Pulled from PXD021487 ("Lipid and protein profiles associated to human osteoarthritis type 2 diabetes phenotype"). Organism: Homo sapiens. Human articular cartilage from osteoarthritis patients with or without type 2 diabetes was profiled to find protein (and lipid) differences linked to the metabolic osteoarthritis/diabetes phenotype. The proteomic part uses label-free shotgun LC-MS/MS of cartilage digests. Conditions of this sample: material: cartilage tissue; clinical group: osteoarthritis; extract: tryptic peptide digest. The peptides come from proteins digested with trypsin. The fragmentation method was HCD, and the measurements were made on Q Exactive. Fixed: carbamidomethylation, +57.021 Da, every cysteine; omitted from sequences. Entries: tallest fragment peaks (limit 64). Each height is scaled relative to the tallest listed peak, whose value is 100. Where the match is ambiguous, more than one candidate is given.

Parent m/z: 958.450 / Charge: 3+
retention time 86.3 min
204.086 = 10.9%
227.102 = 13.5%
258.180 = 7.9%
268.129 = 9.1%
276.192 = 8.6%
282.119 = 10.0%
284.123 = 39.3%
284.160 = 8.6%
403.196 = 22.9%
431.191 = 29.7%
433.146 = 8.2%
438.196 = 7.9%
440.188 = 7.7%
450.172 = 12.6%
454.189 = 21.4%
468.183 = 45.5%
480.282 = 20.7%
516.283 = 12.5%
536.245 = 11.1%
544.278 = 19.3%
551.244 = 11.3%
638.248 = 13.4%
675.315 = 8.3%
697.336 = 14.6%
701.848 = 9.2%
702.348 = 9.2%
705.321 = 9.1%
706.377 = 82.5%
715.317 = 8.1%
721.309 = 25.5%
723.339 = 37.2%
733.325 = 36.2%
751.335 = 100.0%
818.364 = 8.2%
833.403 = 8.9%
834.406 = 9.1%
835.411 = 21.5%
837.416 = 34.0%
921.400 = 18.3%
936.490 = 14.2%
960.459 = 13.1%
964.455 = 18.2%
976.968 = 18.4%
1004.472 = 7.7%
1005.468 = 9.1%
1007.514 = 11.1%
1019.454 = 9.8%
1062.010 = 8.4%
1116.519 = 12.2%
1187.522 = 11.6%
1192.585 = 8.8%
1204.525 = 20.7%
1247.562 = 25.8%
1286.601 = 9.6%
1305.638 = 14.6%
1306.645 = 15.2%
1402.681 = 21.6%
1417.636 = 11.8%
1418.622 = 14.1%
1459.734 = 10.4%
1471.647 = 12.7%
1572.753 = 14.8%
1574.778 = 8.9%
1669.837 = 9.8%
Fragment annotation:
- 706.377: y6
- 837.416: y7
- 936.490: y8
- 1007.514: y9
- 1192.585: y11
- 1305.638: y12
- 1402.681: y13
- 701.848: y13(2+)
- 1459.734: y14
- 1572.753: y15
- 1669.837: y16
- 835.411: y16(2+)
- 976.968: y19(2+)
- 1005.468: y20(2+)
- 1062.010: y21(2+)
- 282.119: b3
- 468.183: b5
- 638.248: b7
- 751.335: b8
- 921.400: b10
- 1204.525: b13
- 1471.647: b16
- 450.172: b5-H2O
- 733.325: b8-H2O
- 440.188: a5
- 723.339: a8
- 227.102: internal-P[+15.9949]P[+15.9949]
- 268.129: internal-P[+15.9949]GP
- 284.123: internal-P[+15.9949]GP[+15.9949]
- 284.160: internal-P[+15.9949]GL
- 438.196: internal-P[+15.9949]GPP[+15.9949]G
- 454.189: internal-P[+15.9949]GP[+15.9949]P[+15.9949]G
- 551.244: internal-P[+15.9949]GP[+15.9949]P[+15.9949]GP
- 702.348: y13(2+) 13C
- 1306.645: y12 13C
Sequences that fit:
1) GHSGEP[+15.9949]GLP[+15.9949]GP[+15.9949]P[+15.9949]GPP[+15.9949]GPP[+15.9949]GQAVMP[+15.9949]EGFIK [75%]